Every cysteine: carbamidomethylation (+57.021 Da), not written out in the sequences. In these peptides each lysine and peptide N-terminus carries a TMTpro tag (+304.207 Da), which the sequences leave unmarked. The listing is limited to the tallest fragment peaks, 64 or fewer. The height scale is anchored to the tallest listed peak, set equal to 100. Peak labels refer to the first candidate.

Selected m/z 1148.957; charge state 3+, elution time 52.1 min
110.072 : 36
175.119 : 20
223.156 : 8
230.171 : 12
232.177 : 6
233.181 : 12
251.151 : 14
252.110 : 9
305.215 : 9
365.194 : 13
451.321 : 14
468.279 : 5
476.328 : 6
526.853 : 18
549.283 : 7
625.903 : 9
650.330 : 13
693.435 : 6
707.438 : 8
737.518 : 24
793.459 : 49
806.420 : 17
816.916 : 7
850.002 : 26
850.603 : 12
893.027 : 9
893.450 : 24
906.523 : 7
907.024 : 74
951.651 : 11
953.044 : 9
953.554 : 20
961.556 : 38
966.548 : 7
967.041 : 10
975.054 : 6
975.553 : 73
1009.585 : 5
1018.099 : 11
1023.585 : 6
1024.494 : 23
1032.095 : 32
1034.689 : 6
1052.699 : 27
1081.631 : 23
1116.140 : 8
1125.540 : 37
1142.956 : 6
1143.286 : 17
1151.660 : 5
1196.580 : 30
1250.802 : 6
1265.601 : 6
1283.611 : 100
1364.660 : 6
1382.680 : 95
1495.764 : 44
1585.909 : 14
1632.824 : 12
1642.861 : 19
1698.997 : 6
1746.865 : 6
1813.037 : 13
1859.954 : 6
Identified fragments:
110.072	imm. H
175.119	y1
223.156	int. HL-28
251.151	int. HL
252.110	int. NH
305.215	intact tag
365.194	int. LNH
476.328	b3^2+
526.853	b4^2+
549.283	y4
625.903	b6^2+
650.330	y5
707.438	b7^2+
737.518	b1
793.459	b9^2+
806.420	y7
816.916	y15^2+
850.002	b10^2+
850.603	b2
893.450	y8
907.024	b11^2+
951.651	b3
966.548	b12-18^2+
967.041	b12-17^2+
975.553	b12^2+
1023.585	b13-17^2+
1024.494	y9
1032.095	b13^2+
1034.689	b4-18
1052.699	b4
1081.631	b14^2+
1116.140	b15-18^2+
1125.540	y10
1142.956	precursor-18^3+
1143.286	precursor-17^3+
1151.660	b16-18^2+
1196.580	y11
1250.802	b6
1265.601	y12-18
1283.611	y12
1364.660	y13-18
1382.680	y13
1495.764	y14
1585.909	b9
1632.824	y15
1698.997	b10
1746.865	y16
1813.037	b11
1859.954	y17
ID: KLTTPTYGDLNHLVSATMSGVTTCLR (0.99)
Chemical formula: C137[13C]14H252N36[15N]4O46S2 | Calculated monoisotopic mass: 3443.8402 Da | Matched intensity: 85% | Bond coverage: 20 of 25 | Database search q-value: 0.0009 | Cleavage: one end was not made by the enzyme

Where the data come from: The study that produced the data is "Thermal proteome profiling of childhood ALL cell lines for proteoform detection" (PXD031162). Origin (species): Homo sapiens. The sample: material: cells; health: childhood B cell precursor acute lymphoblastic leukemia; extract: soluble protein after heat treatment; fraction: 56. Protein digestion was performed with trypsin. Acquisition: HCD on Q Exactive HF.